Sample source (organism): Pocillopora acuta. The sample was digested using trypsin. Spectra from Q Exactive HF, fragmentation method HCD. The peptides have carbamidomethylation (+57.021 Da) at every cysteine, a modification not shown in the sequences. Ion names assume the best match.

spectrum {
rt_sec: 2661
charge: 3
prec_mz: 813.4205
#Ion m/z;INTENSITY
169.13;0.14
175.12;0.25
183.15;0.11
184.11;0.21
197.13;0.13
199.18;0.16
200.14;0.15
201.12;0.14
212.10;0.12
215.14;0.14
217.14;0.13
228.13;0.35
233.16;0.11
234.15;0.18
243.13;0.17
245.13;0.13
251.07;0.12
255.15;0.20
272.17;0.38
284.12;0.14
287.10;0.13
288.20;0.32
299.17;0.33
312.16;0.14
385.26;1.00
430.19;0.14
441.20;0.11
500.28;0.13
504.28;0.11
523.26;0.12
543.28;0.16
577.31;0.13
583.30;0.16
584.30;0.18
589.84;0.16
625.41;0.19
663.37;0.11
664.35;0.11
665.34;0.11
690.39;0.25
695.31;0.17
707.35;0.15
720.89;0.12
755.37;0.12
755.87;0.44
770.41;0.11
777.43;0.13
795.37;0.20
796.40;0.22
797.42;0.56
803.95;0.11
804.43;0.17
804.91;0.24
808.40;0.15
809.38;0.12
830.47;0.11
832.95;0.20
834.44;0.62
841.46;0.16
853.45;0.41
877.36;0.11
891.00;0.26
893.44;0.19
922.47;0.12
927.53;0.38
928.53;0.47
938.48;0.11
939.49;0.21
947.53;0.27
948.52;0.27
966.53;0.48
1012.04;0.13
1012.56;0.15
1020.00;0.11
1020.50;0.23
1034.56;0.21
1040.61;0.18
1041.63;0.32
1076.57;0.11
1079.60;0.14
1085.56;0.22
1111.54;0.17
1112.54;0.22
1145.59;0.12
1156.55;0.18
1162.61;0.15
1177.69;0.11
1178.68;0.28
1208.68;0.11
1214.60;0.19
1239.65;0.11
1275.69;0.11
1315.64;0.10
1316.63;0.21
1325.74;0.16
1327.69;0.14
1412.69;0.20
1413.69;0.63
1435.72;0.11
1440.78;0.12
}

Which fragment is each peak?
234.15 = y2 +SK; 577.31 = y5 +TEL; 1085.56 = y10; 543.28 = y10++; 1214.60 = y11 +E; 1327.69 = y12 +L; 664.35 = y12++; 1440.78 = y13 +L; 720.89 = y13++; 777.43 = y14++ +I; 841.46 = y15++ +Q; 891.00 = y16++ +V; 947.53 = y17++ +L; 1012.04 = y18++ +E; 1076.57 = y19++ +E; 287.10 = b3 +DGN; 1111.54 = b10; 832.95 = y15-NH3++; 922.47 = b17-H2O++; 1112.54 = b10 iso1

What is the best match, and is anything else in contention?
DGNEELVQILLEHNASVTELSK
Match probability: 0.99

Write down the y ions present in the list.
y2, y5, y10, y11, y12, y13, y14, y15, y16, y17, y18 and y19.

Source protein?
Death domain-containing protein (pdam_00014126, A0A3M6UM80, Pocillopora damicornis), residues 535 to 556 (not unique: other genes encoding it, 1).

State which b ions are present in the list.
b3 and b10.